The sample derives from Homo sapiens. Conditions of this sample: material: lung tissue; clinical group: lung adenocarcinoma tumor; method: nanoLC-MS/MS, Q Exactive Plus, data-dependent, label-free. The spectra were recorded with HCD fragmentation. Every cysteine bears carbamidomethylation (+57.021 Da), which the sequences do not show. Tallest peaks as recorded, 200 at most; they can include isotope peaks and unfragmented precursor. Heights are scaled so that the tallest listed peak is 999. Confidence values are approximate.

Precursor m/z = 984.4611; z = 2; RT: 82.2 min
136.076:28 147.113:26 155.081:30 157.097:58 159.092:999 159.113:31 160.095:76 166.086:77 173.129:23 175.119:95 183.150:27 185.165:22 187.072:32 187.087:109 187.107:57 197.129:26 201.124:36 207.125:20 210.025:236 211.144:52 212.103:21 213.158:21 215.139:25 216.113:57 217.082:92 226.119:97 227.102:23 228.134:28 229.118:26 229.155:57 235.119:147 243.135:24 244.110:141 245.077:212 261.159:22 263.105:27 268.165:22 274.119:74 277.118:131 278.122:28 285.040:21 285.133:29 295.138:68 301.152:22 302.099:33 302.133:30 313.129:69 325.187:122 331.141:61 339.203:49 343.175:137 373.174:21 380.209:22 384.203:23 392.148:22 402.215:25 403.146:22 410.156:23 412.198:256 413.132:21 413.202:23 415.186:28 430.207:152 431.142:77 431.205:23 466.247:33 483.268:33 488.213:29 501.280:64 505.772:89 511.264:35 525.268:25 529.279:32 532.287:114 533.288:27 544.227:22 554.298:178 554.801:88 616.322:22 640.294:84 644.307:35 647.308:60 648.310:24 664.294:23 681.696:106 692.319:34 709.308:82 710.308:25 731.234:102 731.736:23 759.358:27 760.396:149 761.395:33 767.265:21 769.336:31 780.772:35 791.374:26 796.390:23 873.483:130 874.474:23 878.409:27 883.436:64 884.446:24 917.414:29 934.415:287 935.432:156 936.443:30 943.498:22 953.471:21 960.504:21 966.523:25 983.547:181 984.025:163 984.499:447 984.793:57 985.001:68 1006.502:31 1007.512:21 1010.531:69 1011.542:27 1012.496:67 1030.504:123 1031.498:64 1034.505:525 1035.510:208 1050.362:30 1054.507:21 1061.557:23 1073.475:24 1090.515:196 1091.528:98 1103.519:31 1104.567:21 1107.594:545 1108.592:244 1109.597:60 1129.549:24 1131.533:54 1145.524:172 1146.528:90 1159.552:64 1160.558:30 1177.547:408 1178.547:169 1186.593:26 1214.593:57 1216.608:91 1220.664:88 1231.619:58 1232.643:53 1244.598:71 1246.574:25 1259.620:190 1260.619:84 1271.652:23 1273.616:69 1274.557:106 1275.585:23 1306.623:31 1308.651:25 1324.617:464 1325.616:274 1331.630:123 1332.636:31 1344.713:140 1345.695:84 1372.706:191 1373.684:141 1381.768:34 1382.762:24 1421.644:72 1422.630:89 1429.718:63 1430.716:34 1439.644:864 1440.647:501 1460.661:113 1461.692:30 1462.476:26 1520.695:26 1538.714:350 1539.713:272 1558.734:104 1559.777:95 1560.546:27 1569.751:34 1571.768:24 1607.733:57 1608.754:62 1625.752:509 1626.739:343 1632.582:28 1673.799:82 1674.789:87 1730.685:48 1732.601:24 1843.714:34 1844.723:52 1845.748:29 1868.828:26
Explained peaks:
b2: 157.097
imm W: 159.092
internal SV-CO: 159.113
imm W M+1: 160.095
y1: 166.086
internal GE: 187.072
internal SV: 187.107
internal GW-CO: 216.113
internal ED-CO: 217.082
internal PQ: 226.119
internal GW: 244.110
internal ED: 245.077
internal DF: 263.105
internal WS: 274.119
y2-H2O: 277.118
y2-H2O M+1: 278.122
internal GED: 302.099
internal SVD: 302.133
internal GWS-H2O: 313.129
internal GWS: 331.141
internal PQL: 339.203
b3: 343.175
y3-H2O: 392.148
a4: 402.215
y3: 410.156
b4-H2O: 412.198
b4-H2O M+1: 413.202
internal LGED: 415.186
b4: 430.207
internal GEDE: 431.142
internal WSVD: 488.213
a5: 501.280
b5-H2O: 511.264
internal PQLGE: 525.268
b5: 529.279
internal PQLGED: 640.294
b6: 644.307
y6: 709.308
y6 M+1: 710.308
b7: 791.374
b8: 878.409
y8: 934.415
b9: 1034.505
b9 M+1: 1035.510
y9-NH3: 1073.475
y9: 1090.515
y9 M+1: 1091.528
y10-H2O: 1159.552
y10-H2O M+1: 1160.558
y10: 1177.547
y10 M+1: 1178.547
a11: 1231.619
b11: 1259.620
b11 M+1: 1260.619
y11-H2O: 1306.623
y11: 1324.617
y11 M+1: 1325.616
a12: 1344.713
b12: 1372.706
y12-H2O: 1421.644
y12-NH3: 1422.630
b13: 1429.718
b13 M+1: 1430.716
y12: 1439.644
y12 M+1: 1440.647
y13-H2O: 1520.695
y13: 1538.714
y13 M+1: 1539.713
y14-H2O: 1607.733
y14: 1625.752
b15: 1673.799
b15 M+1: 1674.789
y16: 1868.828
Assignment: VGWSVDFSRPQLGEDEF
Posterior probability: 0.99
Modified residues: none; Precursor error: +0.8 ppm; Bond coverage: 15 of 16; Source protein: Heterogeneous nuclear ribonucleoprotein U-like protein 2 (HNRNPUL2, Q1KMD3); Location: 316-332; Organism: Homo sapiens